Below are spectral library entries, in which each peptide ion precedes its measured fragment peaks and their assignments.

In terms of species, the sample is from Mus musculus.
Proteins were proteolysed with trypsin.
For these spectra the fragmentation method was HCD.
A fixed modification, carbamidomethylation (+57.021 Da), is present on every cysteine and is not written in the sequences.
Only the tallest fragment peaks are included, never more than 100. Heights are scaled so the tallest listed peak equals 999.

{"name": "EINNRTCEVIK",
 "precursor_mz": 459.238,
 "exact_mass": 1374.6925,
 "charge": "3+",
 "mz": [101.071, 102.055, 104.053, 110.072, 112.087, 115.087, 116.017, 120.081, 127.087, 129.066, 129.102, 130.050, 130.086, 133.043, 136.076, 141.066, 141.102, 143.118, 147.113, 149.045, 155.082, 157.134, 167.056, 169.134, 170.118, 171.113, 173.129, 183.113, 185.129, 185.165, 187.108, 187.144, 197.129, 199.071, 199.108, 200.139, 201.123, 213.160, 215.139, 216.098, 221.084, 225.043, 225.123, 229.118, 239.095, 242.186, 244.165, 248.161, 258.145, 260.197, 262.086, 262.140, 290.081, 294.145, 299.062, 339.167, 359.265, 368.168, 385.194, 388.161, 389.149, 391.128, 434.262, 453.247, 470.298, 488.308, 510.269, 528.277, 533.329, 547.230, 550.269, 558.777, 567.290, 572.774, 641.363, 648.341, 661.273, 661.377, 705.377, 744.411, 747.321, 749.388, 758.288, 760.339, 772.404, 775.315, 786.284, 832.416, 846.385, 857.358, 873.426, 874.383, 885.352, 888.395, 942.446, 959.473, 970.441, 987.469, 998.439, 999.437],
 "height": [50, 154, 45, 93, 32, 33, 24, 138, 37, 361, 594, 28, 561, 70, 121, 31, 25, 73, 719, 42, 25, 66, 123, 51, 51, 43, 40, 33, 44, 81, 96, 231, 999, 36, 41, 51, 40, 33, 372, 68, 31, 150, 95, 36, 157, 40, 26, 67, 30, 252, 34, 33, 43, 24, 128, 32, 51, 53, 36, 45, 45, 26, 35, 32, 27, 62, 73, 53, 115, 25, 24, 53, 147, 81, 28, 31, 91, 57, 25, 42, 67, 36, 79, 58, 40, 266, 61, 35, 64, 50, 28, 177, 42, 25, 26, 68, 36, 76, 25, 26],
 "ion": ["", "a1", "", "", "imm(R-NH3)", "", "", "", "", "", "y1-H2O", "", "y1-NH3", "imm(C(cam))", "", "", "", "", "y1", "", "", "", "", "", "", "", "", "", "", "", "", "", "", "", "", "", "", "", "a2", "", "", "", "b2-H2O", "", "", "y2-H2O", "", "", "", "y2", "", "", "", "", "", "b3-H2O", "y3", "", "int(NNR)", "", "int(CEV)", "int(TCE)", "", "y7++", "y4-H2O", "y4", "y8++", "", "", "int(RTCE)", "", "y9-NH3++", "y9++", "", "", "y5", "", "", "", "", "", "y6", "", "", "", "", "", "", "", "", "", "", "", "b7", "", "", "", "", "", "b8-H2O"]}
Estimated confidence: very high, 99%

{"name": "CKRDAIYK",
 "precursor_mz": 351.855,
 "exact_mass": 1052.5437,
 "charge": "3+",
 "mz": [101.108, 102.092, 107.049, 110.072, 112.087, 115.087, 116.017, 119.049, 129.102, 130.086, 133.043, 134.027, 136.075, 147.044, 147.113, 157.133, 165.055, 181.097, 182.081, 185.128, 200.610, 214.607, 223.120, 236.128, 244.111, 244.641, 247.144, 249.159, 256.650, 265.155, 271.122, 271.629, 272.106, 272.121, 272.135, 275.139, 278.684, 280.634, 292.165, 293.149, 293.641, 302.155, 306.151, 307.147, 307.638, 310.176, 313.192, 314.665, 316.152, 324.665, 339.655, 341.178, 343.172, 346.180, 349.692, 350.183, 358.697, 360.216, 363.689, 372.694, 375.173, 383.218, 383.686, 400.232, 411.178, 417.717, 423.260, 428.205, 428.261, 431.715, 440.228, 445.235, 447.263, 456.256, 463.240, 471.270, 488.274, 494.297, 526.207, 543.234, 556.356, 560.260, 569.248, 584.351, 586.276, 591.325, 597.244, 603.303, 613.287, 614.271, 619.319, 631.297, 699.360, 716.387, 719.419, 727.355, 744.381, 747.413, 766.367, 794.361],
 "height": [16, 13, 11, 30, 26, 12, 46, 68, 590, 383, 111, 11, 999, 11, 273, 40, 24, 21, 28, 15, 14, 26, 43, 43, 14, 59, 14, 28, 11, 11, 14, 23, 15, 64, 17, 13, 24, 99, 42, 28, 41, 72, 36, 27, 35, 194, 63, 95, 74, 27, 31, 22, 27, 20, 56, 162, 612, 16, 21, 60, 25, 22, 22, 14, 12, 28, 23, 28, 35, 26, 64, 22, 22, 37, 12, 24, 11, 20, 22, 58, 38, 75, 15, 35, 43, 19, 17, 108, 17, 79, 16, 167, 40, 155, 17, 28, 103, 14, 11, 14],
 "ion": ["imm(K)", "", "", "", "imm(R-NH3)", "", "", "", "y1-H2O", "y1-NH3", "a1", "", "imm(Y)", "", "y1", "int(AI-CO)", "", "", "", "int(AI)", "", "b3-NH3++", "b3++", "", "", "", "", "", "", "", "b2-H2O", "b4-H2O++", "b2-NH3", "b4-NH3++", "int(RD)", "", "", "b4++", "y2-H2O", "y2-NH3", "", "", "", "b5-H2O++", "b5-NH3++", "y2", "", "", "b5++", "", "", "", "int(RDA)", "p-NH3+++", "", "", "", "", "b6-H2O++", "b6++", "", "y6++", "", "int(KRD)", "", "", "y3", "b3-NH3", "", "", "", "b3", "y7++", "int(RDAI)", "", "int(KRDA)", "", "y4", "", "b4-NH3", "", "b4", "", "", "", "", "", "a5", "b5-H2O", "b5-NH3", "", "b5", "", "a6", "", "b6-NH3", "b6", "y6-H2O", "", ""]}
Estimated confidence: very high, 99%

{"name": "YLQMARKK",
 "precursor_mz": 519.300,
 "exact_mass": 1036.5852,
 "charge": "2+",
 "mz": [101.071, 102.055, 104.053, 110.072, 112.087, 115.087, 119.050, 120.081, 129.103, 130.087, 131.118, 136.076, 140.071, 147.113, 157.109, 167.082, 168.066, 184.108, 185.093, 186.088, 186.124, 203.103, 204.137, 211.119, 214.101, 218.150, 225.124, 231.098, 232.111, 242.150, 249.160, 257.197, 260.107, 268.177, 275.208, 277.155, 299.062, 299.168, 308.174, 308.665, 331.144, 342.160, 356.240, 359.186, 363.216, 363.708, 364.199, 372.221, 372.713, 374.251, 377.197, 381.226, 405.213, 414.283, 420.250, 427.212, 431.309, 437.769, 452.208, 461.234, 470.219, 485.320, 487.245, 487.281, 488.226, 502.346, 505.255, 505.293, 532.273, 580.302, 598.312, 599.295, 615.338, 616.323, 616.361, 633.349, 633.387, 660.368, 726.409, 727.393, 728.428, 743.435, 744.419, 746.435, 761.446, 807.436, 839.493, 857.505, 874.530, 891.487, 909.503],
 "height": [123, 14, 23, 23, 16, 20, 34, 28, 202, 82, 35, 999, 20, 79, 11, 28, 11, 14, 10, 10, 17, 59, 22, 38, 17, 16, 20, 36, 11, 48, 539, 14, 14, 26, 22, 80, 13, 15, 31, 10, 11, 10, 12, 28, 14, 39, 14, 92, 84, 21, 14, 26, 30, 16, 26, 10, 24, 42, 10, 10, 25, 22, 35, 28, 11, 112, 20, 56, 32, 10, 38, 11, 62, 29, 34, 54, 268, 17, 21, 46, 16, 63, 150, 23, 467, 20, 11, 17, 100, 21, 12],
 "ion": ["imm(Q)", "", "imm(M)", "", "imm(R-NH3)", "", "", "", "y1-H2O", "y1-NH3", "", "imm(Y)", "", "y1", "", "", "", "", "", "", "", "", "", "", "", "", "", "", "int(QM-CO)", "int(LQ)", "a2", "y2-H2O", "int(QM)", "", "y2", "b2", "", "", "", "", "int(QMA)", "", "int(ARK)", "int(MAR)", "", "", "", "", "y6-NH3++", "", "", "y6++", "b3", "y3-NH3", "", "", "y3", "y7++", "", "", "", "y4-NH3", "int(QMAR)", "int(MARK)", "", "y4", "", "", "", "", "", "", "", "", "y5-NH3", "", "y5", "", "", "", "", "", "y6-NH3", "", "y6", "", "", "y7-NH3", "y7", "b7", ""]}
Estimated confidence: very high, 99%